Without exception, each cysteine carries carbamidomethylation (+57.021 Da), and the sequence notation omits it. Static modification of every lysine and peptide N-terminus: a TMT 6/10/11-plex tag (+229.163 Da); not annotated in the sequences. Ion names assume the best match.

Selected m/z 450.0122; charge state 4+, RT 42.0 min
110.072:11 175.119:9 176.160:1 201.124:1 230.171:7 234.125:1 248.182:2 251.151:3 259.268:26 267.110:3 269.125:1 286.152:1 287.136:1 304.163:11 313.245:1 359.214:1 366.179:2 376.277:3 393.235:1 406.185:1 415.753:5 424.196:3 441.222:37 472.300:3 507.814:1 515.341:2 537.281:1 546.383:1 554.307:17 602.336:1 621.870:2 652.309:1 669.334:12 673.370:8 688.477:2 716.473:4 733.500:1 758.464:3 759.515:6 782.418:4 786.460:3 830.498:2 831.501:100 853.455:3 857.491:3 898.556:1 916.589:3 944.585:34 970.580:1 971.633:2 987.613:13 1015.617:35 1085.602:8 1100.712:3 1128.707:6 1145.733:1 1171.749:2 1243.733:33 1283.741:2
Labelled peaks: 110.072 -> imm(H); 175.119 -> y1; 230.171 -> whole tag; 251.151 -> LH internal; 267.110 -> HE internal; 286.152 -> y2-H2O; 287.136 -> y2-NH3; 304.163 -> y2; 359.214 -> b1; 366.179 -> DLH internal; 424.196 -> y3-NH3; 441.222 -> y3; 537.281 -> y4-NH3; 554.307 -> y4; 652.309 -> y5-NH3; 669.334 -> y5; 688.477 -> a2; 716.473 -> b2; 782.418 -> y6; 831.501 -> b3; 853.455 -> y7; 916.589 -> a4; 944.585 -> b4; 1015.617 -> b5; 1100.712 -> a6; 1128.707 -> b6; 1243.733 -> b7
Interpretation: EKDIALDLHER
ID confidence: firm
Competing matches: nothing close
Chemical formula: C73[13C]8H135N19[15N]2O24; Calculated mass: 1796.0198 Da; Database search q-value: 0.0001; Protein: Uncharacterized protein YteA (yteA, P42408); Residues: 63-73; Species: Bacillus subtilis; Precursor neutral mass: 1796.020 Da; Order taken from the database: none

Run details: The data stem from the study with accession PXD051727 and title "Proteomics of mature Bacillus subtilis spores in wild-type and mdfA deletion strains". The sample was taken from Bacillus subtilis PY79. The sample: strain: PY79; material: mature spores; extract: high pH reversed-phase peptide fraction; fraction: 4. The sample was digested using trypsin. Run on Orbitrap Fusion.